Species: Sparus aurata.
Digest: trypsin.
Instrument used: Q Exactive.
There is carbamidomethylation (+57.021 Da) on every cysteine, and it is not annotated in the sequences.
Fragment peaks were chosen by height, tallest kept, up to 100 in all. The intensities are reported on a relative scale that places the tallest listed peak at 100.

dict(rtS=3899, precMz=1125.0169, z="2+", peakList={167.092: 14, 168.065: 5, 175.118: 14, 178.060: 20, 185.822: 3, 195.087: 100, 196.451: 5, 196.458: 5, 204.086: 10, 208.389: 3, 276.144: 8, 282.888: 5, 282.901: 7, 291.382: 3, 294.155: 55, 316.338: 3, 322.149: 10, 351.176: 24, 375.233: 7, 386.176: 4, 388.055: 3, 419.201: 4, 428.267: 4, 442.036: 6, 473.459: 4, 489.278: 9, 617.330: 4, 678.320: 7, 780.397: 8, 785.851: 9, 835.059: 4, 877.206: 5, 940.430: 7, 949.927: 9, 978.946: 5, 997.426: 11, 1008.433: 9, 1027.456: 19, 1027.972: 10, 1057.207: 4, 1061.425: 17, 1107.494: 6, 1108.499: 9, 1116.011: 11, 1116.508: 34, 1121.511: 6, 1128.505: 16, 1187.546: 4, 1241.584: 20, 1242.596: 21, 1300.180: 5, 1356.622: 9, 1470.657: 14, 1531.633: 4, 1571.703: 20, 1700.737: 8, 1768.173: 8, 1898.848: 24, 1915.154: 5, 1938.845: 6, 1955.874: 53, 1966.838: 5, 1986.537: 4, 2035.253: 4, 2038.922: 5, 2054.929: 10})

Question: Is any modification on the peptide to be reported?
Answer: Modifications to report: none.

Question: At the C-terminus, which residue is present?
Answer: R = arginine.

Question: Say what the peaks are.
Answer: y1 +R = 175.12; y3 +SL = 375.23; y4 +N = 489.28; y5 +Q = 617.33; y6 +Y = 780.40; y7 +C = 940.43; y8 +S = 1027.46; y9 +T = 1128.51; y10 +L = 1241.58; y11 +D = 1356.62; y12 +N = 1470.66; y13 +T = 1571.70; y14 +E = 1700.74; y16 +PT = 1898.85; y16++ = 949.93; y17 +G = 1955.87; y18 +V = 2054.93; y18++ = 1027.97; b2 +GH = 195.09; b3 +V = 294.16; b4 +G = 351.18; b7 +PTE = 678.32; b10 +TND = 1008.43; b11 +L = 1121.51; y17-NH3 = 1938.85; b3-H2O = 276.14; a2 = 167.09; precursor-H2O++ = 1116.01; precursor-NH3++ = 1116.51; y10 M+1 = 1242.60

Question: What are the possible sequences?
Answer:
* GHVGPTETNDLTSCYQNSLR: very strong, 99%

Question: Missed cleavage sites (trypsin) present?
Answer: Count: 0.

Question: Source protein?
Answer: Mono-ADP ribosylhydrolase 2 (macrod2, A0A671YPJ0), residues 145 to 164.

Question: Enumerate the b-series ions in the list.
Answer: b2, b3, b4, b7, b10 and b11.

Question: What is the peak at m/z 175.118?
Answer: The peak at m/z 175.118 belongs to y1, i.e. the last residue (R), charge 1+.